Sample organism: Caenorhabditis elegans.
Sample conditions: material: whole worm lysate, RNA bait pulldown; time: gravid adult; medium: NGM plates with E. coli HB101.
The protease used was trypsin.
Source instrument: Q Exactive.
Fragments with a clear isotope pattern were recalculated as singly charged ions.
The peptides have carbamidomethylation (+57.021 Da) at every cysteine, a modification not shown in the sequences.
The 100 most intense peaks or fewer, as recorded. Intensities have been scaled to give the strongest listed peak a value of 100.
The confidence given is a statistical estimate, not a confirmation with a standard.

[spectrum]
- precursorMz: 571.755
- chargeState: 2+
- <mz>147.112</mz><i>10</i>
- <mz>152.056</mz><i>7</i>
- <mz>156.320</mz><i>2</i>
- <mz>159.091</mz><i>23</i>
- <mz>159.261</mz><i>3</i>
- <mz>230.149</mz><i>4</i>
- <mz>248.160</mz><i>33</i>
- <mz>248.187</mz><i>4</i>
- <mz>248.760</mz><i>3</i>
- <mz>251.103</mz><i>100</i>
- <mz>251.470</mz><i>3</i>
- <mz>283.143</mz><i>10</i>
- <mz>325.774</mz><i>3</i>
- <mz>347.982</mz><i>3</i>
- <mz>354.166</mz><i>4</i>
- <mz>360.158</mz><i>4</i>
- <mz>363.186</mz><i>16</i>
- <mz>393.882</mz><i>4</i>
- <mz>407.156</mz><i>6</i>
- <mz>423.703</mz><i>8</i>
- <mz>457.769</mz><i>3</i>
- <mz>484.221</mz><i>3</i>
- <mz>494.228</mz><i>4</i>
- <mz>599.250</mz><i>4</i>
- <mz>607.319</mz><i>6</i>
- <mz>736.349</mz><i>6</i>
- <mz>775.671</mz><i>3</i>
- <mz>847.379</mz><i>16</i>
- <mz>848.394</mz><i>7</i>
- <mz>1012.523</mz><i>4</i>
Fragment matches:
  147.112 y1
  248.160 y2
  363.186 y3
  360.158 b3
  230.149 y2-18
  599.250 b5-18
  407.156 internal QYD
Leading candidate: MLDEQYDTK
Confidence: 98%
Modified residues: none
Chemical formula: C48H75N11O19S
Intensity explained: 25%
Bond coverage: 4 of 8
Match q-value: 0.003
Protein's organism: Caenorhabditis elegans
Neutral mass: 1141.495 Da
Order not shown by the fragments: M1-D3, E4-Y6